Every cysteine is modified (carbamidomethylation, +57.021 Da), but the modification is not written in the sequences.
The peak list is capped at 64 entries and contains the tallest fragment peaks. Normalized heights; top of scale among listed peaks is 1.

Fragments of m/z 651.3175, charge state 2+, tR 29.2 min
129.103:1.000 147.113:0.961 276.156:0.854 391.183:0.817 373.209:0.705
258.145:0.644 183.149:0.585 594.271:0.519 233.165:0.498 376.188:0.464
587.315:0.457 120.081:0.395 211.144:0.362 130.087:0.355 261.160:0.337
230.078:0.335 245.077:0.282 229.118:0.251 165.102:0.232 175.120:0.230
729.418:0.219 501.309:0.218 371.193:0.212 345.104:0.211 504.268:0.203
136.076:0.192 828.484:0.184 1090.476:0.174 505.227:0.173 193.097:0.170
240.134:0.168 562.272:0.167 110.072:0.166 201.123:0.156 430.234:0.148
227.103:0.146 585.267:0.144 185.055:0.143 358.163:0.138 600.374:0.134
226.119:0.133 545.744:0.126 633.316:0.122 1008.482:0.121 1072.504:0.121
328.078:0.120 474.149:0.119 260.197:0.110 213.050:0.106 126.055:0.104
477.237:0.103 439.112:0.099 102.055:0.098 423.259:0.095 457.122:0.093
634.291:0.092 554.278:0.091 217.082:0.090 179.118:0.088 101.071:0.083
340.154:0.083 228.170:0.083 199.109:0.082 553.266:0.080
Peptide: DNDEVEVKPEK (99%)
PTMs: none
Elemental formula: C54H88N14O23
Explained intensity: 42%
Bond coverage: 9 of 10
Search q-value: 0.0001
Protein match: Serine/threonine-protein kinase VRK1 (vrk-1, Q19848)
Position in protein: 361-371
Protein's organism: Caenorhabditis elegans
Precursor neutral mass: 1300.620 Da
What each peak is:
129.103:1.000[y1-H2O] 147.113:0.961[y1] 276.156:0.854[y2] 391.183:0.817[?] 373.209:0.705[y3]
258.145:0.644[y2-H2O] 183.149:0.585[?] 594.271:0.519[?] 233.165:0.498[?] 376.188:0.464[?]
587.315:0.457[?] 120.081:0.395[?] 211.144:0.362[?] 130.087:0.355[y1-NH3] 261.160:0.337[?]
230.078:0.335[b2] 245.077:0.282[?] 229.118:0.251[?] 165.102:0.232[?] 175.120:0.230[?]
729.418:0.219[y6] 501.309:0.218[y4] 371.193:0.212[?] 345.104:0.211[b3] 504.268:0.203[?]
136.076:0.192[?] 828.484:0.184[y7] 1090.476:0.174[?] 505.227:0.173[b9-NH3^2] 193.097:0.170[?]
240.134:0.168[?] 562.272:0.167[?] 110.072:0.166[?] 201.123:0.156[?] 430.234:0.148[?]
227.103:0.146[?] 585.267:0.144[?] 185.055:0.143[?] 358.163:0.138[int(EVE)] 600.374:0.134[y5]
226.119:0.133[?] 545.744:0.126[?] 633.316:0.122[?] 1008.482:0.121[?] 1072.504:0.121[?]
328.078:0.120[b3-NH3] 474.149:0.119[b4] 260.197:0.110[?] 213.050:0.106[b2-NH3] 126.055:0.104[?]
477.237:0.103[?] 439.112:0.099[?] 102.055:0.098[immonium E] 423.259:0.095[?] 457.122:0.093[b4-NH3]
634.291:0.092[?] 554.278:0.091[?] 217.082:0.090[?] 179.118:0.088[?] 101.071:0.083[?]
340.154:0.083[int(EVE-H2O)] 228.170:0.083[?] 199.109:0.082[?] 553.266:0.080[?]

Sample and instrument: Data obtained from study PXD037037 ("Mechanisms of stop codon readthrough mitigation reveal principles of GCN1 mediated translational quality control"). Species in the dataset: Caenorhabditis elegans and Homo sapiens. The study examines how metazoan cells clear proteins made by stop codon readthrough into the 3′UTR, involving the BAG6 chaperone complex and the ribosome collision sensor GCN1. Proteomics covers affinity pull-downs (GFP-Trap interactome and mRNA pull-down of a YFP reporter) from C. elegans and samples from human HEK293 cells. Protease: trypsin. These are HCD spectra acquired on Q Exactive HF.